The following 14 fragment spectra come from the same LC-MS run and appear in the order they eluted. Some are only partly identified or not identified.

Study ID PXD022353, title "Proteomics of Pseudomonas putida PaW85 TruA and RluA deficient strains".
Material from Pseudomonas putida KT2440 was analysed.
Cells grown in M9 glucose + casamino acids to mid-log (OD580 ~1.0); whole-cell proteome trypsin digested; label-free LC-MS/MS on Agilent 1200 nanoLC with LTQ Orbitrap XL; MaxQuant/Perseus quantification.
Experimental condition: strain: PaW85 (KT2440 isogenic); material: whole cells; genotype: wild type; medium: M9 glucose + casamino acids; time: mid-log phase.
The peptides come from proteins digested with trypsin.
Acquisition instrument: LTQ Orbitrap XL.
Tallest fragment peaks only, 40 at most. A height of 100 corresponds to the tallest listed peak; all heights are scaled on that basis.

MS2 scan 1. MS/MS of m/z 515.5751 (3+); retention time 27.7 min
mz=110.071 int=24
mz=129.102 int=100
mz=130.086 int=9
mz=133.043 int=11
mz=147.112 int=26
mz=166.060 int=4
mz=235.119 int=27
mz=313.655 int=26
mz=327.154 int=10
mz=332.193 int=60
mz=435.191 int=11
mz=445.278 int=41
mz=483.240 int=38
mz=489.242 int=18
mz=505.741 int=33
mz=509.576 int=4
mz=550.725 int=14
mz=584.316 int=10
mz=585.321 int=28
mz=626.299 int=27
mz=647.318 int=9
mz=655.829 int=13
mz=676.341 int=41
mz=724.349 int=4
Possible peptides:
1) AKNHSDSEC[Carbamidomethyl]AIGQK (90%)
Cleavages seen: 5 of 13 | Measured neutral mass: 1543.703 Da
Fragment assignments: 147.11 y1, 332.19 y3, 445.28 y4, 676.34 y6, 327.15 b6++, 435.19 b8++, 550.73 b10++, 129.10 y1-H2O, 130.09 y1-NH3, 509.58 precursor-H2O+++, 110.07 Imm-H, 133.04 Imm-C(cam)

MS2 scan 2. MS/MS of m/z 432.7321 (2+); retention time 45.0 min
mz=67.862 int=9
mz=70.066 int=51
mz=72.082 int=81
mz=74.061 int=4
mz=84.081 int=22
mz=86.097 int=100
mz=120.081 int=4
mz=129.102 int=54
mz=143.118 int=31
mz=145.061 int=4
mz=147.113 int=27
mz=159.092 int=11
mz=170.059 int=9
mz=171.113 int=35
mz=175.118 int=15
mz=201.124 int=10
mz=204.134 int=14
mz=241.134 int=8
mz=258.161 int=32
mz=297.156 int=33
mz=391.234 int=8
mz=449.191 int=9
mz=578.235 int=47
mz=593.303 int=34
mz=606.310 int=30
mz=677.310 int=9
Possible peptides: unidentified
Measured neutral mass: 863.450 Da

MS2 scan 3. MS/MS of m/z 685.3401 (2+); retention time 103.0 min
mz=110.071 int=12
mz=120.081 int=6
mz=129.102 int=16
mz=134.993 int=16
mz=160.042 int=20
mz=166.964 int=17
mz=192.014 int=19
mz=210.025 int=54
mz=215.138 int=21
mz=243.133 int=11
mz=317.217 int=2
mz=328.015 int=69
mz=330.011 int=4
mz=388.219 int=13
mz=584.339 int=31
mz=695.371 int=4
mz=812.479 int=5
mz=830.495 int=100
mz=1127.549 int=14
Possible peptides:
1) LEDGGWQPVGPSK (90%)
Cleavages seen: 3 of 12 | Measured neutral mass: 1368.666 Da
Fragment assignments: 388.22 y4, 584.34 y6, 1127.55 y11, 243.13 b2, 129.10 y1-H2O, 695.37 y7-NH3, 215.14 a2

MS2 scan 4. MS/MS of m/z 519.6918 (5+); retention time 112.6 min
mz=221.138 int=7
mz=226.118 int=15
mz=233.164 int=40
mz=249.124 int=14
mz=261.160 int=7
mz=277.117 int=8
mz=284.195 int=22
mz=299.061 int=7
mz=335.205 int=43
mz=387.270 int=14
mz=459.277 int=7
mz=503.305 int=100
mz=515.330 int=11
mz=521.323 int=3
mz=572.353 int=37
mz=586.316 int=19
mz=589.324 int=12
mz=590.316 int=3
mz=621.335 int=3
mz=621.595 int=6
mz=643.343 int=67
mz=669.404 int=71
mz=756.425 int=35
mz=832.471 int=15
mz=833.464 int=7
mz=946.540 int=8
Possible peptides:
1) IFEANKPMLKHPDKIYPGQVLR (90%)
Cleavages seen: 7 of 21 | Measured neutral mass: 2593.423 Da
Fragment assignments: 387.27 y3, 515.33 y4, 572.35 y5, 669.40 y6, 335.21 y6++, 832.47 y7, 946.54 y16++, 261.16 b2, 233.16 a2, 249.12 FE-CO internal, 277.12 FE internal

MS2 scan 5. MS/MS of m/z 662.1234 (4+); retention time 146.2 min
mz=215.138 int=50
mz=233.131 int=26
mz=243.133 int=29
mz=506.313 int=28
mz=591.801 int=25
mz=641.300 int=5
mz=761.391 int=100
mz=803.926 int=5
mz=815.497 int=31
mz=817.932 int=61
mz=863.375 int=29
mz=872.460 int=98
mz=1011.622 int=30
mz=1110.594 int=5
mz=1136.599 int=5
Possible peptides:
1) RGKDESRPQQPIELPVTNNLILK (60%)
2) none of these (40%)
Measured neutral mass: 2644.464 Da
Fragment assignments: 815.50 y7, 1011.62 y9, 506.31 y9++, 591.80 b10++, 761.39 b13++, 817.93 b14++, 215.14 IE-CO internal, 243.13 IE internal

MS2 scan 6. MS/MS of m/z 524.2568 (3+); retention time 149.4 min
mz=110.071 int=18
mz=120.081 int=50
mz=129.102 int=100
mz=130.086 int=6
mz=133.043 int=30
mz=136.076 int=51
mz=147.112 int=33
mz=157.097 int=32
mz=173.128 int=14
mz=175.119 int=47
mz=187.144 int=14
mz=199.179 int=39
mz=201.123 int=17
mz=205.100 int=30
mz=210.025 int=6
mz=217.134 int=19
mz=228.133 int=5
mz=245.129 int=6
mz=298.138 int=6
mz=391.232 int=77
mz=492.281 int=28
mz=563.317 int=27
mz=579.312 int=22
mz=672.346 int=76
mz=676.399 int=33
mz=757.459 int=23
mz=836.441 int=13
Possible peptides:
1) TMGSTVSAC[Carbamidomethyl]LATPFK (90%)
Cleavages seen: 6 of 14 | Measured neutral mass: 1569.749 Da
Fragment assignments: 147.11 y1, 391.23 y3, 492.28 y4, 563.32 y5, 676.40 y6, 836.44 y7, 129.10 y1-H2O, 130.09 y1-NH3, 205.10 a2, 120.08 Imm-F, 133.04 Imm-C(cam)

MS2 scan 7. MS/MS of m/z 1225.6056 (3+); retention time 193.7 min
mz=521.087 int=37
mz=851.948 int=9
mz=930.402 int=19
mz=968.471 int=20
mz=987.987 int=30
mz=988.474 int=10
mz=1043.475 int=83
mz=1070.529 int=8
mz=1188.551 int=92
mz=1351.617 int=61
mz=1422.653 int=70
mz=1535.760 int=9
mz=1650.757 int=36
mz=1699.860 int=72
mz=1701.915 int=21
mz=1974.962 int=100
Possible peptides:
1) HTVNSEFDIKQISSLPQVDIAYGYGNVTDTAYK as its M+1 isotope (90%)
Cleavages seen: 9 of 32 | Measured neutral mass: 3673.795 Da (M+1 peak)
Fragment assignments: 968.47 y9, 1188.55 y11, 1351.62 y12, 1422.65 y13, 1535.76 y14, 1650.76 y15, 1974.96 y18, 987.99 y18++, 930.40 b8, 1043.48 b9, 1699.86 b15

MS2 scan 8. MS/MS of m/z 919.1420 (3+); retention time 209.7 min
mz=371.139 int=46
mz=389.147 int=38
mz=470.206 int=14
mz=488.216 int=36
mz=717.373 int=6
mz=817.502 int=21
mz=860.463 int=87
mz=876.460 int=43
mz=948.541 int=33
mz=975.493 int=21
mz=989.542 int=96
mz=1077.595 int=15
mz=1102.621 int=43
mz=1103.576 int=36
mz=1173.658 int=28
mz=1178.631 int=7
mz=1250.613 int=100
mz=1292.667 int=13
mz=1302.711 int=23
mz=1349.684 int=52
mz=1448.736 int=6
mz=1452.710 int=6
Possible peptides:
1) AIVHPATGEILAEC[Carbamidomethyl]NTEMTTELLIK as its M+1 isotope (90%)
Cleavages seen: 10 of 24 | Measured neutral mass: 2754.404 Da (M+1 peak)
Fragment assignments: 817.50 y7, 948.54 y8, 1077.60 y9, 1178.63 y10, 1292.67 y11, 1452.71 y12, 876.46 b9, 989.54 b10, 1102.62 b11, 1173.66 b12, 1302.71 b13
Likely co-fragmented peptide: EMQVVFQDPFGSLSPR (2+), giving 389.15 b3, 488.22 b4, 860.46 y8, 975.49 y9, 1250.61 y11, 1349.68 y12

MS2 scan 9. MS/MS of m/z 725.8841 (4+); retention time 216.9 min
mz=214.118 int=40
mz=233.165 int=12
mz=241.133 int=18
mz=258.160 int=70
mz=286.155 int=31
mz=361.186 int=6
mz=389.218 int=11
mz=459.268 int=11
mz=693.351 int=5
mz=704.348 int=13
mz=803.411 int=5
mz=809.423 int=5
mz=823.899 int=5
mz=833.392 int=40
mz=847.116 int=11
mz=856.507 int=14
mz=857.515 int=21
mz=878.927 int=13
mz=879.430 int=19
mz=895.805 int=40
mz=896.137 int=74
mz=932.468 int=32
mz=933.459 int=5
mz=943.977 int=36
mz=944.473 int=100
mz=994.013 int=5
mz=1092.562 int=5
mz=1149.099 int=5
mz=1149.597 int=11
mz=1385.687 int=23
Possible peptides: no reliable match
Measured neutral mass: 2899.507 Da

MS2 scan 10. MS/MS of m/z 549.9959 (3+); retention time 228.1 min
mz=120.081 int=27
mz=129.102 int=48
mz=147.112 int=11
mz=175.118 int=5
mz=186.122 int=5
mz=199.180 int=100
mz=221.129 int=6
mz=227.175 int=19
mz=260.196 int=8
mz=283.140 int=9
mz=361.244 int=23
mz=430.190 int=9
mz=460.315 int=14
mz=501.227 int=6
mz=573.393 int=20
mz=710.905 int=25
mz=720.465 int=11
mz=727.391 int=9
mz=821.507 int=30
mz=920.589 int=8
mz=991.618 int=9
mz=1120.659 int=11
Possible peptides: unidentified
Measured neutral mass: 1646.966 Da

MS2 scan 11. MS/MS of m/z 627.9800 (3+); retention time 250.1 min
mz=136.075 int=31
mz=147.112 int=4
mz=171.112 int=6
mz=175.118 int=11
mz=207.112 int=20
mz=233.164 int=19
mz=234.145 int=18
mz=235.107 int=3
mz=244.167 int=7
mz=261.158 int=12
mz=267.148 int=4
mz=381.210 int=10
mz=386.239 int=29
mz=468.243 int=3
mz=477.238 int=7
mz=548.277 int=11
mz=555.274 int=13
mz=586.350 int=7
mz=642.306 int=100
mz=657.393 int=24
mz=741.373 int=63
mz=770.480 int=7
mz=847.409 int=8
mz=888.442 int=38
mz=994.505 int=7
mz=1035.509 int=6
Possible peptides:
1) LFAESGLEFFVSSSFSK (99%)
Cleavages seen: 10 of 16 | Measured neutral mass: 1880.918 Da
Fragment assignments: 147.11 y1, 234.15 y2, 381.21 y3, 468.24 y4, 555.27 y5, 642.31 y6, 741.37 y7, 888.44 y8, 1035.51 y9, 261.16 b2, 847.41 b8, 233.16 a2, 171.11 GL internal, 207.11 SF-CO internal, 235.11 SF internal

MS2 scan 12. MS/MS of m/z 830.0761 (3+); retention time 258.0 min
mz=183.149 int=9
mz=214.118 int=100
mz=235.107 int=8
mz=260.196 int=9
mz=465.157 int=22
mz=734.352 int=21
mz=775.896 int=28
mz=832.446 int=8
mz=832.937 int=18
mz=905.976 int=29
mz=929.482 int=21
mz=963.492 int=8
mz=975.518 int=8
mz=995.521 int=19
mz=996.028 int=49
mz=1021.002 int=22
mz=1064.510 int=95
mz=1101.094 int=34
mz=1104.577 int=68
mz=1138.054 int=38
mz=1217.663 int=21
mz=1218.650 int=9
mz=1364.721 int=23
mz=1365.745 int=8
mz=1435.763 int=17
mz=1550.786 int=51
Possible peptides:
1) GGVFSDDFIDAFIELKSEEEIK (99%)
Cleavages seen: 14 of 21 | Measured neutral mass: 2487.206 Da
Fragment assignments: 260.20 y2, 734.35 y6, 975.52 y8, 1104.58 y9, 1217.66 y10, 1364.72 y11, 1435.76 y12, 1550.79 y13, 775.90 y13++, 832.45 y14++, 905.98 y15++, 963.49 y16++, 1021.00 y17++, 1064.51 y18++, 1138.05 y19++, 214.12 b3, 235.11 FS internal, 465.16 FSDD internal

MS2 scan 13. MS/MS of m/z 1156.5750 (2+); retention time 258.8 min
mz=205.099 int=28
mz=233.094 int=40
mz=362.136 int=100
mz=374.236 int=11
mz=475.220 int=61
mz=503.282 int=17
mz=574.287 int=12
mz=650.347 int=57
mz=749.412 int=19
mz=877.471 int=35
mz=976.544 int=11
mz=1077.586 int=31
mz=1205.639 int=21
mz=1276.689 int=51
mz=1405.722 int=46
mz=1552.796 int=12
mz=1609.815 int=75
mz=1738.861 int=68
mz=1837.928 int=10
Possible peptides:
1) TMELVEGFEAQTVQVFENLK (99%)
Cleavages seen: 16 of 19 | Measured neutral mass: 2311.135 Da
Fragment assignments: 374.24 y3, 503.28 y4, 650.35 y5, 749.41 y6, 877.47 y7, 976.54 y8, 1077.59 y9, 1205.64 y10, 1276.69 y11, 1405.72 y12, 1552.80 y13, 1609.82 y14, 1738.86 y15, 1837.93 y16, 233.09 b2, 362.14 b3, 475.22 b4, 574.29 b5, 205.10 a2

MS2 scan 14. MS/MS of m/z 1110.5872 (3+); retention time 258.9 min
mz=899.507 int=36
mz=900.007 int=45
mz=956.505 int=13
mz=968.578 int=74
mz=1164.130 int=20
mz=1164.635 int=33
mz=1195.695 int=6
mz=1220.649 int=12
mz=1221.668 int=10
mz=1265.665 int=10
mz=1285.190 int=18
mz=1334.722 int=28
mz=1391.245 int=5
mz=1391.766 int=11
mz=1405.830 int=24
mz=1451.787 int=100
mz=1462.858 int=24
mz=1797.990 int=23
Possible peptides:
1) SAQDFLVELGTEELPPKALASLGDAFLAGIEK (60%)
2) none of these (40%)
Measured neutral mass: 3328.740 Da
Fragment assignments: 1220.65 y12, 899.51 y18++, 1164.13 y23++, 1285.19 y25++, 1334.72 y26++, 900.01 y18++ M+1, 1164.64 y23++ M+1